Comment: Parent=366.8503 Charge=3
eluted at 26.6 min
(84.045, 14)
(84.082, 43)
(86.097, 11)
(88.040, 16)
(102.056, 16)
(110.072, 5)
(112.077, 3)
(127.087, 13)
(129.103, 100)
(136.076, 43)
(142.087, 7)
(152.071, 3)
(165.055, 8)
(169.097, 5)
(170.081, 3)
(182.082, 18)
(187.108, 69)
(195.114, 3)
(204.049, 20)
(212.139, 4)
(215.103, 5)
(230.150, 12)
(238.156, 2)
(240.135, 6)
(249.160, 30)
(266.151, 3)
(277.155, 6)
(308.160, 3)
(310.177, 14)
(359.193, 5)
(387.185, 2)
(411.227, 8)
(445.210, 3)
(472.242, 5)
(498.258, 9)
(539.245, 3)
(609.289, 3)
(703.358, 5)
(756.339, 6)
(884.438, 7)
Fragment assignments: y1+ at 182.082 | y2+ at 310.177 | y3+ at 411.227 | y4+ at 498.258 | y6+ at 756.339 | y7+ at 884.438 | b2+ at 215.103 | b4+ at 472.242 | y5-H2O+ at 609.289 | a1+ at 88.040 | a2+ at 187.108 | int(KEE) at 387.185 | immonium E-H2O at 84.045 | immonium K-NH3 at 84.082 | immonium E at 102.056 | immonium Y at 136.076
Putative peptide: DVKEESTKY [99%]
Modified residues: none; Elemental formula: C47H75N11O19; Theoretical neutral mass: 1097.5241 Da; Mass error: +4.5 ppm; Share of listed intensity explained: 51%; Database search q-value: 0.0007; Protein match: Transmembrane protein 168 (TMEM168, Q9H0V1); Precursor neutral mass: 1097.529 Da; Order taken from the database: D1-V2

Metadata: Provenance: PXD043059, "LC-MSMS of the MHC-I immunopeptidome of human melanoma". Organism: Homo sapiens. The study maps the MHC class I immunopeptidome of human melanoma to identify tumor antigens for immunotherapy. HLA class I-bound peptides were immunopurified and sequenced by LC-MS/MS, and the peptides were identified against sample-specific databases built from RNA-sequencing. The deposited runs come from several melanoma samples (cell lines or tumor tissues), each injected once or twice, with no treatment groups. Experimental condition: extract: MHC class I immunoprecipitated peptides. A protease was not used on the sample before the peptides were measured. Instrument = orbitrap.